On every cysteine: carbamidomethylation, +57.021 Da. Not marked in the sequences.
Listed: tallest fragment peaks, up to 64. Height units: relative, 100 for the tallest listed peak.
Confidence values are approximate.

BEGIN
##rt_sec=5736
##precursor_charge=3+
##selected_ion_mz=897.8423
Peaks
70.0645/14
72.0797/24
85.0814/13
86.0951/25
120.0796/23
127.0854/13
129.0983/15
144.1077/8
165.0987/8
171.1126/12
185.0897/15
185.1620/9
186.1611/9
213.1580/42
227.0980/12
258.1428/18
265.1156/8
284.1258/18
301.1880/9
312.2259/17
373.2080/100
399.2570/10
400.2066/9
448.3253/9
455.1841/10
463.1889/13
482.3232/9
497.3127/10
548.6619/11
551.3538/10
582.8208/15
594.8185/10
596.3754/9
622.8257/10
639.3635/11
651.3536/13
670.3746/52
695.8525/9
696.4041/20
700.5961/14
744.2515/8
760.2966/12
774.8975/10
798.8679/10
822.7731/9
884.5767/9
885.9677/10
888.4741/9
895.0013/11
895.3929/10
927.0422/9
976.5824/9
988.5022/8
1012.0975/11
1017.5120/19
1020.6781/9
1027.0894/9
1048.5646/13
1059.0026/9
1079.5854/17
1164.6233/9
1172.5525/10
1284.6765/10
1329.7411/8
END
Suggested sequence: VLVVANPANTNALILK[Carbamyl]EFAPSIPEK (prob. 0.40)
Peak identities: y3 = 373.2080, y6 = 670.3746, b2 = 213.1580, imm. L/I = 86.0951, imm. V = 72.0797, imm. F = 120.0796, y9 = 1017.5120, y2-H2O = 258.1428, b3 = 312.2259, internal PS = 185.0897, imm. P = 70.0645, y19^2+ = 1048.5646, y11^2+ = 651.3536, internal VA = 171.1126, y11-NH3 = 1284.6765, y10^2+ = 594.8185, b5 = 482.3232, b12 = 1164.6233, a2 = 185.1620, b6 = 596.3754, y8 = 888.4741

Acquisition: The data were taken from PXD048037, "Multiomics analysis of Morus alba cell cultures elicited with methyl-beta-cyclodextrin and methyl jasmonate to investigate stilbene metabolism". The sample was obtained from Morus alba. Experimental condition: material: suspension culture cells; extract: total protein, phenol extraction, tryptic digest. Cleavage enzyme: trypsin. Instrument used: 6550 iFunnel Q-TOF LC/MS. Fragmentation used: CID.